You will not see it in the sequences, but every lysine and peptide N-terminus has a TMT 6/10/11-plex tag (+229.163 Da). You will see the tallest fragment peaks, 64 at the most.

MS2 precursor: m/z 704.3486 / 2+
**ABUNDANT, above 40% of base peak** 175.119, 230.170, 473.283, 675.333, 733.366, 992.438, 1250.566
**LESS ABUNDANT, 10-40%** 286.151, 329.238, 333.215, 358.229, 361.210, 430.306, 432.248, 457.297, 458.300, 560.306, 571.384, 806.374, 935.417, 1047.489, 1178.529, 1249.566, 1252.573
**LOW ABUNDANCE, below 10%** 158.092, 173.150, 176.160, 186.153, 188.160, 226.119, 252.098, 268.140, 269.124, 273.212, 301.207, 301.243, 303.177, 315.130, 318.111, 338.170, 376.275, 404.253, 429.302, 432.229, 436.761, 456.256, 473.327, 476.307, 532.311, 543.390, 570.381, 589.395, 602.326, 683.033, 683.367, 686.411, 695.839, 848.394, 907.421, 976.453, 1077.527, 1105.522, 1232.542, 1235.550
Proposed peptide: MAQDMEGLQR
Chance of being right: 0.99
Modified residues: only the fixed ones | Formula: C54[13C]4H99N16[15N]O19S2 | Matched intensity: 63% | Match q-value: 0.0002 | Measured neutral mass: 1406.683 Da | Residues the ladder does not order: none
Peak identities: 158.092 (y1-NH3+); 175.119 (y1+); 230.170 (tag ion); 286.151 (y2-NH3+); 303.177 (y2+); 315.130 (int. AQD); 318.111 (int. MEG); 333.215 (a1+); 361.210 (b1+); 404.253 (a2+); 432.248 (b2+); 456.256 (y4-NH3+); 473.283 (y4+); 532.311 (a3+); 560.306 (b3+); 602.326 (y5+); 675.333 (b4+); 695.839 (precursor-NH3++); 733.366 (y6+); 806.374 (b5+); 848.394 (y7+); 907.421 (a6+); 935.417 (b6+); 976.453 (y8+); 992.438 (b7+); 1047.489 (y9+); 1077.527 (a8+); 1105.522 (b8+)

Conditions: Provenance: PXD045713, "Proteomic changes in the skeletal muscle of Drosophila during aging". Biological source: Drosophila melanogaster. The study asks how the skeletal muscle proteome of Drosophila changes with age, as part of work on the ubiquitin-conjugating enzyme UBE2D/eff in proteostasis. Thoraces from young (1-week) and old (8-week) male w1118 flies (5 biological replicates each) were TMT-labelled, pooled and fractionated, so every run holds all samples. Sample details: run type: fraction series; strain: w1118; material: thorax (skeletal muscle), male; mixed conditions: age 1 week and 8 weeks; fraction: 9. The digest was prepared with trypsin. Data were collected with HCD fragmentation on Orbitrap Fusion.